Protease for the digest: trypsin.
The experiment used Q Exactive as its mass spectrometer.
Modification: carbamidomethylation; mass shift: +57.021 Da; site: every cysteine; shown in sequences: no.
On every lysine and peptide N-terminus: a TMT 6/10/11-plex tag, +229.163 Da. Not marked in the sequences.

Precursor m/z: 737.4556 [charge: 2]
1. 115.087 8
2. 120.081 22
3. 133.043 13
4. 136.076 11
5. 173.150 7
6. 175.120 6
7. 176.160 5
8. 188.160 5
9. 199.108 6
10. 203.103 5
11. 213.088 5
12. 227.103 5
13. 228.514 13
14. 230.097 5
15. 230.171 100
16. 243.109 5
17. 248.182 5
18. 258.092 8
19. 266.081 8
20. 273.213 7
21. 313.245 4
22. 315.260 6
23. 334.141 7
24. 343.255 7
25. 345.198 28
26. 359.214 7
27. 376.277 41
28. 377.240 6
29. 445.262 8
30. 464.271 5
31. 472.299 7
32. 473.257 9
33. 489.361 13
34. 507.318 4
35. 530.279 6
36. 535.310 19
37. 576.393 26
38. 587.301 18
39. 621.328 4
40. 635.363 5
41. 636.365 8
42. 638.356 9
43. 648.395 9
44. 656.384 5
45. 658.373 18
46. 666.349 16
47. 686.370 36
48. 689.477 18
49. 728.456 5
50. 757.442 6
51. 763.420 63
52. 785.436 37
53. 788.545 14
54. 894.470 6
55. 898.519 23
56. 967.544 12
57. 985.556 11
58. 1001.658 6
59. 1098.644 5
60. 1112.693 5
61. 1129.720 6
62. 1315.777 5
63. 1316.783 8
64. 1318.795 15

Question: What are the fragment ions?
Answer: 230.17 whole tag; 243.11 int QGG; 345.20 b1; 376.28 y1; 445.26 a2; 473.26 b2; 489.36 y2; 530.28 b3; 576.39 y3; 587.30 b4; 658.37 a5; 686.37 b5; 689.48 y4; 728.46 precursor-H2O^2+; 757.44 a6; 785.44 b6; 788.55 y5; 898.52 b7; 967.54 b8-H2O; 985.56 b8; 1001.66 y8; 1098.64 b9; 1112.69 y9-NH3; 1129.72 y9

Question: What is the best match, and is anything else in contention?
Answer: DQGGVVISIK
Assignment confidence: 0.99

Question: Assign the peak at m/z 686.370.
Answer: The m/z 686.370 peak is b5, meaning the first 5 residues (DQGGV), charge 1+.

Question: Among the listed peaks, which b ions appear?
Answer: b1, b2, b3, b4, b5, b6, b7, b8 and b9.

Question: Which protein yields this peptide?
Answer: rRNA 2'-O-methyltransferase fibrillarin (NOP1, P15646), residues 263 to 272.